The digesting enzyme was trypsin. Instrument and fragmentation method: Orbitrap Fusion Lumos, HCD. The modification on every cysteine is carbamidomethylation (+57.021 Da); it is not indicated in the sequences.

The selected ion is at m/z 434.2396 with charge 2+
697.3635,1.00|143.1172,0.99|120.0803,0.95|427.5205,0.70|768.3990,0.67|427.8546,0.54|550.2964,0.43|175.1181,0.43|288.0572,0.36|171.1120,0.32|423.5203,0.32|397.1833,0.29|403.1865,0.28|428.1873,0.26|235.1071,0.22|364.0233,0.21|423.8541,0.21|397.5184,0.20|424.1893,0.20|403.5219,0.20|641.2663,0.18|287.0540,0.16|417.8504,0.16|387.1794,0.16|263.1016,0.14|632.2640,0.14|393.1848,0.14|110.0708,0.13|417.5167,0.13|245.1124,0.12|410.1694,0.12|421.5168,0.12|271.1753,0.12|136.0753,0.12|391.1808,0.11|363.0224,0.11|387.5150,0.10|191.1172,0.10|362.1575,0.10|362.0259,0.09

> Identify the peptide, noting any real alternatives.
VAFDFIR
Probability correct: 95%

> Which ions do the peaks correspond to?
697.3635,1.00 [y5]|143.1172,0.99 [a2]|120.0803,0.95 [Imm-F]|427.5205,0.70 [none]|768.3990,0.67 [y6]|427.8546,0.54 [none]|550.2964,0.43 [y4]|175.1181,0.43 [y1]|288.0572,0.36 [none]|171.1120,0.32 [b2]|423.5203,0.32 [none]|397.1833,0.29 [none]|403.1865,0.28 [none]|428.1873,0.26 [none]|235.1071,0.22 [FD-CO internal]|364.0233,0.21 [none]|423.8541,0.21 [none]|397.5184,0.20 [none]|424.1893,0.20 [none]|403.5219,0.20 [none]|641.2663,0.18 [none]|287.0540,0.16 [none]|417.8504,0.16 [none]|387.1794,0.16 [none]|263.1016,0.14 [FD internal]|632.2640,0.14 [none]|393.1848,0.14 [none]|110.0708,0.13 [none]|417.5167,0.13 [none]|245.1124,0.12 [none]|410.1694,0.12 [FDF internal]|421.5168,0.12 [none]|271.1753,0.12 [y2-NH3]|136.0753,0.12 [none]|391.1808,0.11 [none]|363.0224,0.11 [none]|387.5150,0.10 [none]|191.1172,0.10 [none]|362.1575,0.10 [none]|362.0259,0.09 [none]

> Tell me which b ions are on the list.
b2.

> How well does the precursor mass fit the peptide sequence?
The mass error is -0.5 ppm, as the calculated m/z is 434.2398.

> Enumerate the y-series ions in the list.
y1, y4, y5 and y6.